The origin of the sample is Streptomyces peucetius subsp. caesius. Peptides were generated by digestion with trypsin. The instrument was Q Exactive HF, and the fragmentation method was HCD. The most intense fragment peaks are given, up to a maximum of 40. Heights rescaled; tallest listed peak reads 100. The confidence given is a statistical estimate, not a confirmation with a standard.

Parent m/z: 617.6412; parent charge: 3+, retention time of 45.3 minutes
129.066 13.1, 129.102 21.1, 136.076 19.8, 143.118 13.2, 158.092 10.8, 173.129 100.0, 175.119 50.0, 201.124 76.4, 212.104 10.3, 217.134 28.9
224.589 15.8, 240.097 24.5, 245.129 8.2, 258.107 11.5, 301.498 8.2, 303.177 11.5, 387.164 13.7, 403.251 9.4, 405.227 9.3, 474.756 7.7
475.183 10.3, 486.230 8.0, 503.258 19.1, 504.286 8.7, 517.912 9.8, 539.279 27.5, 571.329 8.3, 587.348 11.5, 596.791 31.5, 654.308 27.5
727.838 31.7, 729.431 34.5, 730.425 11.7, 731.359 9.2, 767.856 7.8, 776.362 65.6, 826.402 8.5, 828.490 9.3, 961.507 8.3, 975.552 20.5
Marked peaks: 175.119 = y1 +R; 474.756 = y8++; 539.279 = y9++ +E; 596.791 = y10++ +D; 654.308 = y11++ +D; 727.838 = y12++ +F; 776.362 = y13++ +P; 517.912 = y13+++; 201.124 = b2 +SL; 158.092 = y1-NH3; 571.329 = y5-NH3; 731.359 = y6-NH3; 767.856 = y13-NH3++; 173.129 = a2; 217.134 = internal PF-CO; 245.129 = internal PF; 475.183 = internal PFDD
Peptide: SLVPFDDETVC(+57.02)ASVRR (confidence 0.99)
PTMs: carbamidomethylation on C11
Elemental formula: C78H127N23O27S
Monoisotopic mass: 1849.8992 Da
Explained intensity: 61%
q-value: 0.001
From protein: 3-methyl-2-oxobutanoate dehydrogenase (2-methylpropanoyl-transferring) (OGH68_18885, A0ABY6I8L4)
Location: 244-259
Measured neutral mass: 1849.902 Da
Order taken from the database: S1-L2, T9-R15